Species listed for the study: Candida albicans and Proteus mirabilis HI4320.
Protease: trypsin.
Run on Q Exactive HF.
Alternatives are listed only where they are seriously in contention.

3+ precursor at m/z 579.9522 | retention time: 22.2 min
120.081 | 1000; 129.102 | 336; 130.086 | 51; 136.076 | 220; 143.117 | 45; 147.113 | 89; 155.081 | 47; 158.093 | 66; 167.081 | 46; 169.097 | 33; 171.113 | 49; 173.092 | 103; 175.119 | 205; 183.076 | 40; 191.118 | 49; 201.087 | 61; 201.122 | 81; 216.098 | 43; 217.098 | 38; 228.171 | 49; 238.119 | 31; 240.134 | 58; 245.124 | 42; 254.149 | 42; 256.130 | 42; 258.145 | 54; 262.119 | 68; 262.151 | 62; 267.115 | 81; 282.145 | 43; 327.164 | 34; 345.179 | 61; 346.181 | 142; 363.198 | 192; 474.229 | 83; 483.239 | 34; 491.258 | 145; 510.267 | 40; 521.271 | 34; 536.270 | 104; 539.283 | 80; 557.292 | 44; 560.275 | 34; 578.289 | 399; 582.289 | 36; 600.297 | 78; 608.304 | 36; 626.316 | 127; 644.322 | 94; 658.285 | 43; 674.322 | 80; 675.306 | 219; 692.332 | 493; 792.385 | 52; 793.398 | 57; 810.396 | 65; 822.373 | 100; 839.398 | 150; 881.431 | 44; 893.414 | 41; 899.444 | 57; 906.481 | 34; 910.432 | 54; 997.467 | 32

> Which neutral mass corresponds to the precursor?
With 1.00728 as the proton mass, (m/z − 1.00728) × 3 = 1736.835 Da.

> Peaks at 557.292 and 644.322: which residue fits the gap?
Spacing 87.030 -> serine (S), residue mass 87.032.

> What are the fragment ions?
imm F at 120.08 | internal AV-CO at 143.12 | y1-NH3 at 158.09 | internal AV at 171.11 | a2 at 173.09 | y1 at 175.12 | b2-H2O at 183.08 | b2 at 201.09 | internal SQ at 216.10 | internal VK at 228.17 | internal PSA-H2O at 238.12 | internal KE-H2O at 240.13 | y2-NH3 at 245.12 | internal PSA at 256.13 | internal KE at 258.15 | internal FN at 262.12 | y2 at 262.15 | b3-H2O at 282.15 | internal KES-H2O at 327.16 | internal KES at 345.18 | y3 at 363.20 | y4-NH3 at 474.23 | y4 at 491.26 | b5-H2O at 539.28 | b5 at 557.29 | y5-H2O at 560.28 | y5 at 578.29 | b6-H2O at 626.32 | b6 at 644.32 | y6-H2O at 674.32 | y6-NH3 at 675.31 | y6 at 692.33 | b8-H2O at 810.40 | y7-NH3 at 822.37 | y7 at 839.40 | b9-H2O at 881.43 | y8-NH3 at 893.41 | b9 at 899.44 | y8 at 910.43 | y9 at 997.47

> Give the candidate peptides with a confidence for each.
EAVKESPSAFNSQTSR (0.99)

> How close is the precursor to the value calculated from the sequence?
The theoretical m/z is 579.9516, which gives an error of +1.1 ppm.

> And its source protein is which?
Nitroreductase domain-containing protein (PMI0048, B4F2Y4, Proteus mirabilis), residues 35 to 50.